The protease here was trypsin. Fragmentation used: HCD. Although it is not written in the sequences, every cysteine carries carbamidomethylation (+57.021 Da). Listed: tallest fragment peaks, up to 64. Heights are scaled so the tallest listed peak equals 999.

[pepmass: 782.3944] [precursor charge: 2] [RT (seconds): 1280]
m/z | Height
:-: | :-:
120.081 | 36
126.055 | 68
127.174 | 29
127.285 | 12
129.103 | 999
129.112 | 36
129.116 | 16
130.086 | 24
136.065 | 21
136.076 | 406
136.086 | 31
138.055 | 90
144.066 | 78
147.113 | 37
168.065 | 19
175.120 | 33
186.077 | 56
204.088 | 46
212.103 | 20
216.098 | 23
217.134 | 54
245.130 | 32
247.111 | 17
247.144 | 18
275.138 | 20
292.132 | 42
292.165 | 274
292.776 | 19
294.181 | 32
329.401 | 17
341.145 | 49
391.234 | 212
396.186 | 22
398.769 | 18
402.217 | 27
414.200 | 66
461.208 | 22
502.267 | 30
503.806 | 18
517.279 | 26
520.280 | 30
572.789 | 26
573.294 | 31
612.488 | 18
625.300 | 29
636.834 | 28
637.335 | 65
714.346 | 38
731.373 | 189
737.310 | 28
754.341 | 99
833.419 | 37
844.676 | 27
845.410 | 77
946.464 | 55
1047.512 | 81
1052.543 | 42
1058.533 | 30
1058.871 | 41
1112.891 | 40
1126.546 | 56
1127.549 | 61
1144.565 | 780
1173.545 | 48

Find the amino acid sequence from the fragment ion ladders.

The precursor's neutral mass is 1562.774 Da, given m/z 782.3944 and charge 2+.

y ions, from the C-terminus, starting at water plus a proton (19.018):
y1 147.113: +128.095 = K
y2 294.181: +147.068 = F
y3 391.234: +97.053 = P
y4 520.280: +129.046 = E
y6 731.373: +211.093 = a gap, perhaps N + P
y7 845.410: +114.037 = N
y8 946.464: +101.054 = T
y9 1047.512: +101.048 = T
y10 1144.565: +97.053 = P
End of the y ladder to MH+: 419.22 = a gap, left open

Starting from a proton (1.007), the b series reads from the N-terminus:
b? 292.132: +291.125 = a gap, perhaps Q + Y
b? 517.279: +225.147 = a gap, perhaps K + P
b? 833.419: +316.140 = a gap, perhaps C(+57.02) + R
b? 1173.545: +340.126 = a gap, left open
The whole peptide (MH+ - H2O) lies 372.23 above the last b ion, matching a gap, left open

Between the cleavages of b 292.132 and y 1144.565, by the precursor mass: 128.09 = K

What the steps support is <gap 291.125>KPTTN<gap 211.093>EPFK; they leave the rest open.

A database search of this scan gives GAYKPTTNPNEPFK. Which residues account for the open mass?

The gap of 291.125 is GAY, calculated 291.122.
The gap of 211.093 is PN, calculated 211.096.
Peptide mass: 1562.773 Da (calculated).

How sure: 0.99
Fragment assignments: 120.081 imm F | 129.103 y1-H2O | 130.086 y1-NH3 | 136.076 imm Y | 147.113 y1 | 212.103 int(NP) | 216.098 int(TN) | 217.134 int(PF-CO) | 245.130 int(PF) | 292.132 b3 | 292.165 int(YK) | 294.181 y2 | 341.145 int(PNE) | 391.234 y3 | 402.217 b4-H2O | 414.200 y7-H2O²⁺ | 502.267 y4-H2O | 517.279 b5 | 520.280 y4 | 572.789 y10²⁺ | 573.294 y10²⁺ isotope | 636.834 y11²⁺ | 714.346 y6-NH3 | 731.373 y6 | 833.419 b8 | 845.410 y7 | 946.464 y8 | 1047.512 y9 | 1126.546 y10-H2O | 1127.549 y10-NH3 | 1144.565 y10 | 1173.545 b11